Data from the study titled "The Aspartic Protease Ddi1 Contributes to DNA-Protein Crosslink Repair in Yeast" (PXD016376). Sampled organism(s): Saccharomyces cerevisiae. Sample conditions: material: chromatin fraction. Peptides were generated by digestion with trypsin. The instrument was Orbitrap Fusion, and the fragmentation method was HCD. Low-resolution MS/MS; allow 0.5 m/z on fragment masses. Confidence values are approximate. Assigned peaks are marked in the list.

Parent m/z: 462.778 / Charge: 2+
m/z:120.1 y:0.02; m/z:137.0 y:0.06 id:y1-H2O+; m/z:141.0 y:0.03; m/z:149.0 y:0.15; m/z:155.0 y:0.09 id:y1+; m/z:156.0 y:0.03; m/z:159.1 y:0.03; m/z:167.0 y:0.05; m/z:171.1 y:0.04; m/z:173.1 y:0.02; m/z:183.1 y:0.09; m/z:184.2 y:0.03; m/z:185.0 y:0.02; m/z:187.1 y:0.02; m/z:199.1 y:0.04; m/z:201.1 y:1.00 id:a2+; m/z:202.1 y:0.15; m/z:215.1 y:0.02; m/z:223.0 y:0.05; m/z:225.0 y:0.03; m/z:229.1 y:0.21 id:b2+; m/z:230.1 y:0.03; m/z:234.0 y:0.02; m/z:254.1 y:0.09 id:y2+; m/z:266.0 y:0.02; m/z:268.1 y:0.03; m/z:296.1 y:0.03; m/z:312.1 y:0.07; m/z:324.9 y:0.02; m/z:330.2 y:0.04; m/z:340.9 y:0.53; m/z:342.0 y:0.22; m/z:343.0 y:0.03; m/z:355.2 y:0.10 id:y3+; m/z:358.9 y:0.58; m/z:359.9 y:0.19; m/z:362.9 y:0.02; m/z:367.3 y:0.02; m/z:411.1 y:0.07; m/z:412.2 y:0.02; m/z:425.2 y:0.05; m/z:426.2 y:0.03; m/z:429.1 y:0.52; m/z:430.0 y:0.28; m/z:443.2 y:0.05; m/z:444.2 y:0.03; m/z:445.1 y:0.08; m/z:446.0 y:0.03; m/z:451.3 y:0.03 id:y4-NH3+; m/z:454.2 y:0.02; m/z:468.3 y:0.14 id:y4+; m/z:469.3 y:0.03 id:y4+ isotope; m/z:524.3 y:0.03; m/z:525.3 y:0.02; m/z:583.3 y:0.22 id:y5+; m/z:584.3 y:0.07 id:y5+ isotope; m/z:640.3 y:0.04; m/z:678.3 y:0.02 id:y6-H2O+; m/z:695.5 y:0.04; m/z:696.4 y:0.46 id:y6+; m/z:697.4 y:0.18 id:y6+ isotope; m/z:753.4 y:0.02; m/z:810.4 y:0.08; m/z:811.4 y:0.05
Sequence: DLLDLTVK(+8) (prob. 99%)
Modifications: a heavy SILAC label on K8
Monoisotopic mass: 923.5419 Da
Share of listed intensity explained: 40%
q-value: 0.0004
Source protein: Exportin-1 (CRM1, P30822)
Measured neutral mass: 923.541 Da